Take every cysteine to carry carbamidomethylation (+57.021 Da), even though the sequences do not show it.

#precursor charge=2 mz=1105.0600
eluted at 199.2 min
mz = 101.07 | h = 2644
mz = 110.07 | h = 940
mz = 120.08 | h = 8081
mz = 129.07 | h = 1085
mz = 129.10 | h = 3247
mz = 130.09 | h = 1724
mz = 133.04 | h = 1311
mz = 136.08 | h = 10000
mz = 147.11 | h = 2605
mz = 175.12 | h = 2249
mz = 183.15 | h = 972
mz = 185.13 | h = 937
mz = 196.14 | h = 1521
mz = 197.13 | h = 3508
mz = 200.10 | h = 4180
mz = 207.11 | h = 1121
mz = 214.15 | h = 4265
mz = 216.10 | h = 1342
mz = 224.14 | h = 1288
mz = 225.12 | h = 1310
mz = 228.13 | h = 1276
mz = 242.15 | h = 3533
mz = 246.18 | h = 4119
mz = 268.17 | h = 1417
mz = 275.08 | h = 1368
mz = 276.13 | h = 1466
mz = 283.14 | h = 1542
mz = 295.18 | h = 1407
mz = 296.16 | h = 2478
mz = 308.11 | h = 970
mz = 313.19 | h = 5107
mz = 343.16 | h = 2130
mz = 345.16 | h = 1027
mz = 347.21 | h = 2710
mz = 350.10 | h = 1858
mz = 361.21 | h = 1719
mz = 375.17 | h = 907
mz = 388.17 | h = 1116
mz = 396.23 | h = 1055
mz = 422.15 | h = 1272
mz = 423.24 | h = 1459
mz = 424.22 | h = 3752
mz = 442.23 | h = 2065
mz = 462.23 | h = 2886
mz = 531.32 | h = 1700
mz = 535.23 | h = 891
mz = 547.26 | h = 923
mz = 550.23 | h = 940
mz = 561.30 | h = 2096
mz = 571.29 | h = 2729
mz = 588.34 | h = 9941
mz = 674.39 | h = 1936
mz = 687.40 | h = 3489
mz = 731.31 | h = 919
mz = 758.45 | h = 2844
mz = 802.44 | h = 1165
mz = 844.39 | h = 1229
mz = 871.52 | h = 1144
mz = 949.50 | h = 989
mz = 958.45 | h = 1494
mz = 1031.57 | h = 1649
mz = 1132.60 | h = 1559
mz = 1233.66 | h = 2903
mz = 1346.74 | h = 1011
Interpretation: QLAQFCNITTCLAVGGLDVK via the M+1 peak
Posterior probability: 80%
Close rivals: QLAQ[+0.9840]FCNITTCLAVGGLDVK, 5%; QLAQFCN[+0.9840]ITTCLAVGGLDVK, 5%
Source protein: Probable ATP-dependent RNA helicase DDX27 (DDX27, Q96GQ7)
Position in protein: 280-299
Precursor neutral mass: 2208.105 Da (M+1 peak)
Matched peaks (best match):
mz = 101.07 | h = 2644 | ann = a_1
mz = 110.07 | h = 940 | ann = unknown
mz = 120.08 | h = 8081 | ann = immonium F
mz = 129.07 | h = 1085 | ann = unknown
mz = 129.10 | h = 3247 | ann = y_1-H2O
mz = 130.09 | h = 1724 | ann = y_1-NH3
mz = 133.04 | h = 1311 | ann = immonium C(cam)
mz = 136.08 | h = 10000 | ann = unknown
mz = 147.11 | h = 2605 | ann = y_1
mz = 175.12 | h = 2249 | ann = unknown
mz = 183.15 | h = 972 | ann = unknown
mz = 185.13 | h = 937 | ann = int(LA)
mz = 196.14 | h = 1521 | ann = unknown
mz = 197.13 | h = 3508 | ann = unknown
mz = 200.10 | h = 4180 | ann = int(AQ)
mz = 207.11 | h = 1121 | ann = unknown
mz = 214.15 | h = 4265 | ann = a_2
mz = 216.10 | h = 1342 | ann = unknown
mz = 224.14 | h = 1288 | ann = b_2-H2O
mz = 225.12 | h = 1310 | ann = b_2-NH3
mz = 228.13 | h = 1276 | ann = int(NI)
mz = 242.15 | h = 3533 | ann = b_2
mz = 246.18 | h = 4119 | ann = y_2
mz = 268.17 | h = 1417 | ann = unknown
mz = 275.08 | h = 1368 | ann = int(CN)
mz = 276.13 | h = 1466 | ann = int(QF)
mz = 283.14 | h = 1542 | ann = unknown
mz = 295.18 | h = 1407 | ann = b_3-H2O
mz = 296.16 | h = 2478 | ann = b_3-NH3
mz = 308.11 | h = 970 | ann = int(FC)
mz = 313.19 | h = 5107 | ann = b_3
mz = 343.16 | h = 2130 | ann = int(GGLD)
mz = 345.16 | h = 1027 | ann = int(CLA)
mz = 347.21 | h = 2710 | ann = unknown
mz = 350.10 | h = 1858 | ann = unknown
mz = 361.21 | h = 1719 | ann = y_3
mz = 375.17 | h = 907 | ann = int(TCL)
mz = 388.17 | h = 1116 | ann = int(CNI)
mz = 396.23 | h = 1055 | ann = unknown
mz = 422.15 | h = 1272 | ann = int(FCN)
mz = 423.24 | h = 1459 | ann = b_4-H2O
mz = 424.22 | h = 3752 | ann = b_4-NH3
mz = 442.23 | h = 2065 | ann = unknown
mz = 462.23 | h = 2886 | ann = unknown
mz = 531.32 | h = 1700 | ann = y_5
mz = 535.23 | h = 891 | ann = unknown
mz = 547.26 | h = 923 | ann = unknown
mz = 550.23 | h = 940 | ann = unknown
mz = 561.30 | h = 2096 | ann = unknown
mz = 571.29 | h = 2729 | ann = b_5-NH3
mz = 588.34 | h = 9941 | ann = y_6
mz = 674.39 | h = 1936 | ann = unknown
mz = 687.40 | h = 3489 | ann = y_7
mz = 731.31 | h = 919 | ann = b_6-NH3
mz = 758.45 | h = 2844 | ann = y_8
mz = 802.44 | h = 1165 | ann = unknown
mz = 844.39 | h = 1229 | ann = unknown
mz = 871.52 | h = 1144 | ann = y_9
mz = 949.50 | h = 989 | ann = unknown
mz = 958.45 | h = 1494 | ann = b_8-NH3
mz = 1031.57 | h = 1649 | ann = y_10
mz = 1132.60 | h = 1559 | ann = y_11
mz = 1233.66 | h = 2903 | ann = y_12
mz = 1346.74 | h = 1011 | ann = y_13

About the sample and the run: The sample originates from Homo sapiens. Sample details: strain: HUVEC (primary human umbilical vein endothelial cells); material: endothelial cells; treatment: interleukin 1-beta; extract: nuclear protein fraction; method: label-free DDA, Q Exactive. Enzyme: trypsin. Dissociation method: HCD.